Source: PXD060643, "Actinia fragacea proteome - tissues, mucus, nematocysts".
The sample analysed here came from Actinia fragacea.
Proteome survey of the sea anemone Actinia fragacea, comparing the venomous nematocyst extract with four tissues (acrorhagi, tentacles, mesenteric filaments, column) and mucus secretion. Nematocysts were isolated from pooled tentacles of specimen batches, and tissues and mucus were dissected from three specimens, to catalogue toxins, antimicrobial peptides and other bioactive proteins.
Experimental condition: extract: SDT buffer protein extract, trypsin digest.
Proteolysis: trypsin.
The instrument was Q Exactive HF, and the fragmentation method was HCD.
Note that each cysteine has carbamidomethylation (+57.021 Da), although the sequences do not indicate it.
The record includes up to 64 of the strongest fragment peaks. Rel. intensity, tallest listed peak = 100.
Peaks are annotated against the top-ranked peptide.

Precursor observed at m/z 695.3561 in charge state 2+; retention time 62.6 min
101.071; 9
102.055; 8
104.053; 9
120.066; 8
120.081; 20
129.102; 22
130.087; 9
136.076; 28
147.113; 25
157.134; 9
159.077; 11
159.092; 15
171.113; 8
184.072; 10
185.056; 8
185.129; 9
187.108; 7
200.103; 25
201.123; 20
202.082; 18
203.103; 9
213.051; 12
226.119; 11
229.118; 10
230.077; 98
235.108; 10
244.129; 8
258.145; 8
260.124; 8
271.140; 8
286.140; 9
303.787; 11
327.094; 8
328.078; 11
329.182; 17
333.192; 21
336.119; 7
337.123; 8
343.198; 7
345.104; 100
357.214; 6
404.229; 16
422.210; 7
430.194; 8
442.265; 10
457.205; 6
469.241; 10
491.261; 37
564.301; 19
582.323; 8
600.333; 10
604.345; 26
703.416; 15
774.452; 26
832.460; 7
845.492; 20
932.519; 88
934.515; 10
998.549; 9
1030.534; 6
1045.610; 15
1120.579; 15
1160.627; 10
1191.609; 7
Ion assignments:
y1 +K	147.113
y2 +W	333.192
y3 +A	404.229
y4 +S	491.261
y5 +I	604.345
y6 +V	703.416
y7 +A	774.452
y8 +A	845.492
y9 +S	932.519
y10 +I	1045.610
y11 +D	1160.627
b2 +ND	230.077
b3 +D	345.104
y1-H2O	129.102
y1-NH3	130.087
b2-NH3	213.051
b3-H2O	327.094
b3-NH3	328.078
a2	202.082
int SA	159.077
int AV	171.113
int IS	201.123
int DI	229.118
int SAAV	329.182
int ISAA	343.198
imm. W	159.092
Sequence: NDDISAAVISAWK
Est. probability: 0.99
Modified residues: none
Precursor error: +2.9 ppm
Explained intensity: 64%
Source protein: Alanine--tRNA ligase (LOC116300691, A0A6P8IFK1)
Measured neutral mass: 1388.698 Da
Order not shown by the fragments: N1-D2